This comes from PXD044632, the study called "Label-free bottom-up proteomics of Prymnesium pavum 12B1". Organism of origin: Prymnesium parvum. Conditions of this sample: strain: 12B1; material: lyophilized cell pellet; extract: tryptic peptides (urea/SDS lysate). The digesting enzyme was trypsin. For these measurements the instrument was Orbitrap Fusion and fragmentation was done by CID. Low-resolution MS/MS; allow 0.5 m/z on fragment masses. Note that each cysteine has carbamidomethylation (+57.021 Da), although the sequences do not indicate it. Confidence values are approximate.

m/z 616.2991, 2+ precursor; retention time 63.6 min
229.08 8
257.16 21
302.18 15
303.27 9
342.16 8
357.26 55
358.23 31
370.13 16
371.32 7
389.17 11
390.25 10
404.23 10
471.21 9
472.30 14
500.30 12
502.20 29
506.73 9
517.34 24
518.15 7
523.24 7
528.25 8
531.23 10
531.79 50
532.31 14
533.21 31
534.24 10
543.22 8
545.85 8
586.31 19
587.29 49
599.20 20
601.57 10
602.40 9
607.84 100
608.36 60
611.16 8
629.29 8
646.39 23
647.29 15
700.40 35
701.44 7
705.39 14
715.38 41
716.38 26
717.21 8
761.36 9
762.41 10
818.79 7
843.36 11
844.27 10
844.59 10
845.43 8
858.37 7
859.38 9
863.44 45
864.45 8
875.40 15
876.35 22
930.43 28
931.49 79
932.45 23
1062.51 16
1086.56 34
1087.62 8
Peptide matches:
- GLMSQEDNPLK: 99%
PTMs: none
Formula: C51H86N14O19S
Share of listed intensity explained: 24%
Backbone bonds with an ion: 7 of 10
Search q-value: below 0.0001
Protein match: Glycine cleavage system P protein (AB1Y20_017002, A0AB34I7M3)
Taxon: Prymnesium parvum
Observed mass: 1230.584 Da
Residues whose order the peaks leave open: G1-L2, P9-K11
Fragment matches:
229.08 8 unknown
257.16 21 unknown
302.18 15 b(3)
303.27 9 unknown
342.16 8 unknown
357.26 55 y(3)
358.23 31 unknown
370.13 16 unknown
371.32 7 unknown
389.17 11 b(4)
390.25 10 unknown
404.23 10 unknown
471.21 9 y(4)
472.30 14 unknown
500.30 12 b(5)-NH3
502.20 29 unknown
506.73 9 unknown
517.34 24 b(5)
518.15 7 b(5) iso1
523.24 7 unknown
528.25 8 unknown
531.23 10 y(9)++
531.79 50 unknown
532.31 14 unknown
533.21 31 unknown
534.24 10 unknown
543.22 8 unknown
545.85 8 unknown
586.31 19 y(5)
587.29 49 unknown
599.20 20 unknown
601.57 10 unknown
602.40 9 unknown
607.84 100 unknown
608.36 60 unknown
611.16 8 unknown
629.29 8 b(6)-NH3
646.39 23 b(6)
647.29 15 unknown
700.40 35 unknown
701.44 7 unknown
705.39 14 unknown
715.38 41 y(6)
716.38 26 unknown
717.21 8 unknown
761.36 9 b(7)
762.41 10 unknown
818.79 7 unknown
843.36 11 y(7)
844.27 10 unknown
844.59 10 unknown
845.43 8 unknown
858.37 7 b(8)-NH3
859.38 9 unknown
863.44 45 unknown
864.45 8 unknown
875.40 15 b(8)
876.35 22 unknown
930.43 28 y(8)
931.49 79 unknown
932.45 23 unknown
1062.51 16 unknown
1086.56 34 unknown
1087.62 8 unknown